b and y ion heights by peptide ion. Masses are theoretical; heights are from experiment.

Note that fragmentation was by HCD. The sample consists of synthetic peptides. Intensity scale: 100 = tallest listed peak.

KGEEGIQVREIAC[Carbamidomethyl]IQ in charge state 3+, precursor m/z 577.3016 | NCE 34
147.076|100 <y1>
186.124|2 <b2>
260.160|16 <y2>
315.166|4 <b3>
371.690|1 <b7^2+>
420.191|1 <y3>
444.209|3 <b4>
499.275|3 <b9^2+>
501.230|4 <b5>
563.796|19 <b10^2+>
614.314|6 <b6>
620.338|27 <b11^2+>
655.857|61 <b12^2+>
735.872|79 <b13^2+>
742.373|4 <b7>
792.414|8 <b14^2+>
841.441|1 <b8>
997.543|1 <b9>
1126.585|2 <b10>
1310.706|2 <b12>

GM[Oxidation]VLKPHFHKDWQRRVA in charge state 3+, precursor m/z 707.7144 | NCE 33
205.064|26 <b2>
304.133|24 <b3>
345.224|2 <y3>
408.235|14 <y6^2+>
417.217|2 <b4>
598.326|4 <y9^2+>
671.860|3 <y10^2+>
740.389|5 <y11^2+>
788.916|100 <y12^2+>
815.464|10 <y6>
852.963|23 <y13^2+>
909.505|22 <y14^2+>
959.040|11 <y15^2+>

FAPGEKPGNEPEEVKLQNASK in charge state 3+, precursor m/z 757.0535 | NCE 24
147.113|7 <y1>
219.113|52 <b2>
234.145|9 <y2>
305.182|4 <y3>
373.187|2 <b4>
394.735|6 <y7^2+>
419.225|6 <y4>
444.269|13 <y8^2+>
502.230|5 <b5>
508.790|8 <y9^2+>
514.246|2 <b10^2+>
547.283|8 <y5>
621.838|53 <y11^2+>
630.325|5 <b6>
660.367|22 <y6>
686.359|7 <y12^2+>
691.815|5 <b13^2+>
741.349|6 <b14^2+>
771.892|3 <y14^2+>
788.462|17 <y7>
805.396|3 <b15^2+>
820.418|64 <y15^2+>
861.938|2 <b16^2+>
884.465|14 <y16^2+>
887.531|8 <y8>
925.968|2 <b17^2+>
948.987|4 <y17^2+>
977.497|13 <y18^2+>
1016.573|5 <y9>
1018.508|6 <b19^2+>
1026.024|100 <y19^2+>
1027.484|22 <b10>
1061.542|3 <y20^2+>
1062.024|8 <b20^2+>
1145.616|2 <y10>
1242.669|8 <y11>
1253.580|4 <b12>
1382.622|2 <b13>

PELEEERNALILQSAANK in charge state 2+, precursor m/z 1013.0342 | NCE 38
147.113|33 <y1>
227.103|69 <b2>
261.156|72 <y2>
332.193|49 <y3>
340.187|18 <b3>
403.230|37 <y4>
469.229|18 <b4>
490.262|37 <y5>
534.751|100 <b9^2+>
591.293|63 <b10^2+>
598.272|6 <b5>
618.321|5 <y6>
647.836|32 <b11^2+>
727.314|6 <b6>
731.405|17 <y7>
883.416|15 <b7>
997.458|5 <b8>
1068.496|36 <b9>
1181.580|79 <b10>
1294.664|74 <b11>
1407.748|38 <b12>
1535.806|6 <b13>

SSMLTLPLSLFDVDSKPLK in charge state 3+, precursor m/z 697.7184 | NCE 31
147.113|8 <y1>
175.071|8 <b2>
306.112|13 <b3>
357.250|10 <y3>
572.377|5 <y5>
624.845|6 <y11^2+>
681.387|5 <y12^2+>
687.404|6 <y6>
729.914|100 <y13^2+>
786.456|29 <y14^2+>
786.472|29 <y7>
836.980|26 <y15^2+>
893.522|14 <y16^2+>
901.499|11 <y8>
1048.567|16 <y9>
1161.651|8 <y10>
1248.683|13 <y11>
1458.820|14 <y13>

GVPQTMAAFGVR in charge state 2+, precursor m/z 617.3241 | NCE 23
157.097|1 <b2>
331.209|1 <y3>
478.277|1 <y4>
483.256|1 <b5>
539.279|100 <y10^2+>
549.314|1 <y5>
614.297|1 <b6>
620.352|2 <y6>
751.392|2 <y7>
756.371|5 <b8>
852.440|5 <y8>
980.498|1 <y9>
1059.529|1 <b11>
1077.551|3 <y10>

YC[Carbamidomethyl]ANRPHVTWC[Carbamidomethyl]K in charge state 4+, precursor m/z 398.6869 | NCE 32
147.113|25 <y1>
297.639|4 <y4^2+>
300.470|4 <b7^3+>
307.143|100 <y2>
324.101|14 <b2>
333.145|3 <b5^2+>
347.173|5 <y5^2+>
367.175|2 <b9^3+>
415.703|5 <y6^2+>
423.549|19 <y10^3+>
450.201|31 <b7^2+>
464.229|9 <y7^2+>
476.892|57 <y11^3+>
493.223|45 <y3>
499.735|4 <b8^2+>
542.279|6 <y8^2+>
550.259|7 <b9^2+>
594.270|78 <y4>
599.301|34 <y9^2+>
634.819|23 <y10^2+>
665.282|5 <b5>
693.339|22 <y5>
830.398|3 <y6>
899.394|5 <b7>
927.451|4 <y7>

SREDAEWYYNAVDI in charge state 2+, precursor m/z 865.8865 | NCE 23
247.129|17 <y2>
346.197|5 <y3>
600.751|5 <b9^2+>
657.773|19 <b10^2+>
688.290|7 <b6>
693.291|100 <b11^2+>
694.341|11 <y6>
742.826|29 <b12^2+>
800.339|27 <b13^2+>
857.404|9 <y7>
874.369|20 <b7>
1037.432|24 <b8>
1043.483|6 <y8>
1200.496|18 <b9>
1314.539|9 <b10>
1385.576|23 <b11>
1484.644|11 <b12>

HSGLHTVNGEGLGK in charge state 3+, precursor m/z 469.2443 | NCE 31
147.113|40 <y1>
204.134|45 <y2>
225.098|18 <b2>
266.635|69 <b5^2+>
317.159|86 <b6^2+>
366.693|8 <b7^2+>
374.240|25 <y4>
395.204|47 <b4>
423.714|17 <b8^2+>
437.735|8 <y9^2+>
452.225|21 <b9^2+>
506.265|14 <y10^2+>
516.747|9 <b10^2+>
532.263|29 <b5>
545.257|49 <b11^2+>
560.304|34 <y6>
630.310|8 <b13^2+>
633.310|10 <b6>
634.833|35 <y13^2+>
674.347|100 <y7>
773.415|40 <y8>
874.463|29 <y9>
1089.507|9 <b11>

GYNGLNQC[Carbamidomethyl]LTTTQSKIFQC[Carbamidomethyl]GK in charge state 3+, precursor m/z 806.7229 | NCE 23
147.113|3 <y1>
204.134|3 <y2>
221.092|13 <b2>
335.135|10 <b3>
364.165|4 <y3>
392.156|10 <b4>
484.255|3 <y8^2+>
492.223|3 <y4>
505.241|9 <b5>
548.284|3 <y9^2+>
598.808|4 <y10^2+>
619.283|2 <b6>
639.292|8 <y5>
649.332|11 <y11^2+>
699.856|17 <y12^2+>
747.342|4 <b7>
752.376|5 <y6>
756.398|12 <y13^2+>
836.413|44 <y14^2+>
880.471|2 <y7>
900.443|27 <y15^2+>
957.464|100 <y16^2+>
967.503|3 <y8>
1014.006|18 <y17^2+>
1042.517|62 <y18^2+>
1095.562|3 <y9>
1099.538|30 <y19^2+>
1196.609|3 <y10>
1297.657|2 <y11>
1398.705|6 <y12>

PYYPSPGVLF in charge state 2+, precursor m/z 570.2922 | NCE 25
166.086|60 <y1>
261.123|13 <b2>
279.170|62 <y2>
424.187|14 <b3>
521.239|3 <b4>
532.313|15 <y5>
608.271|16 <b5>
716.398|5 <y7>
762.346|42 <b7>
861.414|100 <b8>
974.498|39 <b9>

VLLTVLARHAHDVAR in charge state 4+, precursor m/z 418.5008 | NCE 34
175.119|22 <y1>
213.160|13 <b2>
246.156|3 <y2>
299.159|8 <y5^2+>
334.677|3 <y6^2+>
345.224|32 <y3>
382.548|3 <y10^3+>
403.207|3 <y7^2+>
415.571|6 <y11^3+>
449.253|10 <y12^3+>
460.251|14 <y4>
481.257|4 <y8^2+>
486.948|5 <y13^3+>
516.776|27 <y9^2+>
573.318|73 <y10^2+>
597.310|9 <y5>
622.852|67 <y11^2+>
668.347|5 <y6>
673.376|100 <y12^2+>
729.918|14 <y13^2+>
805.406|10 <y7>
1145.629|1 <y10>

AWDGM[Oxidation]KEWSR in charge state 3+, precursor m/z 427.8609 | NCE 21
175.119|1 <y1>
258.124|17 <b2>
262.151|2 <y2>
353.188|1 <y5^2+>
373.151|2 <b3>
417.676|1 <b7^2+>
426.705|1 <y6^2+>
448.230|3 <y3>
455.216|18 <y7^2+>
512.729|100 <y8^2+>
577.273|2 <y4>
605.769|20 <y9^2+>
705.368|1 <y5>

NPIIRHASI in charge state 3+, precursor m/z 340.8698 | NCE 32
110.071|78 <imm H>
132.102|93 <y1>
212.103|5 <b2>
219.134|50 <y2>
348.711|19 <y6^2+>
366.219|5 <b6^2+>
401.738|47 <b7^2+>
405.253|10 <y7^2+>
427.230|13 <y4>
453.780|6 <y8^2+>
583.331|53 <y5>
696.415|100 <y6>
809.499|48 <y7>